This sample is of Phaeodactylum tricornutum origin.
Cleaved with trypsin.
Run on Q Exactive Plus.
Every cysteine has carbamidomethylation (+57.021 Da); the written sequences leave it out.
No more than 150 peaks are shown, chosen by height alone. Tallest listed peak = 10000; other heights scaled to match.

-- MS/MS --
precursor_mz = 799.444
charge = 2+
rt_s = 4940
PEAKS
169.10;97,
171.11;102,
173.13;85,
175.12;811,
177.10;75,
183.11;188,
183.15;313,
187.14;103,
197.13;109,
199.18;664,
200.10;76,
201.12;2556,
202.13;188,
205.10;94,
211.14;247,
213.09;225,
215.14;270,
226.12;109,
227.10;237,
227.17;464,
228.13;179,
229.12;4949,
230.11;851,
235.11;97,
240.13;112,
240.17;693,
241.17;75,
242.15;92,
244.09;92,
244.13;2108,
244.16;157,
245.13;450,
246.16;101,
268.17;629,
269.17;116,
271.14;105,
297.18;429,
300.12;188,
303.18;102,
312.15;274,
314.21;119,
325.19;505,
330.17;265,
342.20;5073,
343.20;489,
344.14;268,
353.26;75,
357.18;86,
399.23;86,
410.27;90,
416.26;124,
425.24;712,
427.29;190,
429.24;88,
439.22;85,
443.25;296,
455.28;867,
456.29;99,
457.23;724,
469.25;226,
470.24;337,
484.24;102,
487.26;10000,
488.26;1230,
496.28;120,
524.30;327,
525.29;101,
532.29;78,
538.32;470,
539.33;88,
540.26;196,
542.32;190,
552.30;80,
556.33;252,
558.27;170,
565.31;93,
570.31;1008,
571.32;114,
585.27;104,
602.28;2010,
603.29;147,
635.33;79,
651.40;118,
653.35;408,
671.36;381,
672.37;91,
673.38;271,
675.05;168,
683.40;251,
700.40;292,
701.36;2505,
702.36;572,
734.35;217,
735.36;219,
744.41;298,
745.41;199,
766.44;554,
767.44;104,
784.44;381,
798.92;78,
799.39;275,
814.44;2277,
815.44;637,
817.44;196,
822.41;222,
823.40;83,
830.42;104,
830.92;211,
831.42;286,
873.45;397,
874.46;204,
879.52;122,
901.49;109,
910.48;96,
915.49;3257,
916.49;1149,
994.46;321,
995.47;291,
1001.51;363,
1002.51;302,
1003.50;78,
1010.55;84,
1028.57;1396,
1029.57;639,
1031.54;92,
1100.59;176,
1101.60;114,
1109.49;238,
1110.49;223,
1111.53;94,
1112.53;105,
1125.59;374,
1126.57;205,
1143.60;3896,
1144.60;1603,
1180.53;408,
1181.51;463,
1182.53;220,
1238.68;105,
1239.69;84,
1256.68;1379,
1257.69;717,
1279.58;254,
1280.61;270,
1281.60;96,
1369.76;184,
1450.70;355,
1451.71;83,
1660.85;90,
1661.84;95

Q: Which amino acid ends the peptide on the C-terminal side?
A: R = arginine.

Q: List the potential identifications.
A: DLLIDLTLVDPSGAR
Chance of being right: 99%
Other possibilities: none

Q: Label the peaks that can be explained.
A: y1 = 175.12 | int. LT-CO = 187.14 | int. LT-H2O = 197.13 | int. LL-CO = 199.18 | a2 = 201.12 | a2 iso1 = 202.13 | int. DP = 213.09 | int. LT = 215.14 | int. LL = 227.17 | b2 = 229.12 | y2 = 246.16 | int. DPS = 300.12 | y3 = 303.18 | int. VDP = 312.15 | a3 = 314.21 | int. DLT = 330.17 | b3 = 342.20 | b3 iso1 = 343.20 | int. LVDP = 425.24 | a4 = 427.29 | int. IDLT = 443.25 | b4 = 455.28 | b4 iso1 = 456.29 | y5-H2O = 469.25 | y5-NH3 = 470.24 | y5 = 487.26 | y5 iso1 = 488.26 | a5 = 542.32 | b5-H2O = 552.30 | b5 = 570.31 | y6-NH3 = 585.27 | y6 = 602.28 | y6 iso1 = 603.29 | b6 = 683.40 | y7 = 701.36 | y7 iso1 = 702.36 | b7-H2O = 766.44 | b7-H2O iso1 = 767.44 | b7 = 784.44 | y8 = 814.44 | y8 iso1 = 815.44 | b8-H2O = 879.52 | y9 = 915.49 | y9 iso1 = 916.49 | y10-H2O = 1010.55 | y10 = 1028.57 | y10 iso1 = 1029.57 | y11-H2O = 1125.59 | y11-NH3 = 1126.57 | y11 = 1143.60 | y11 iso1 = 1144.60 | y12 = 1256.68 | y12 iso1 = 1257.69 | y13 = 1369.76

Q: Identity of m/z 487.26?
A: m/z 487.26 is labelled y5, which refers to the last 5 residues (PSGAR), charge 1+.

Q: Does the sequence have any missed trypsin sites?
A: No site was missed.

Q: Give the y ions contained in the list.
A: y1, y2, y3, y5, y6, y7, y8, y9, y10, y11, y12 and y13.

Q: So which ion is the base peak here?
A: The identity of the m/z 487.26 peak is y5: the last 5 residues (PSGAR), charge 1+.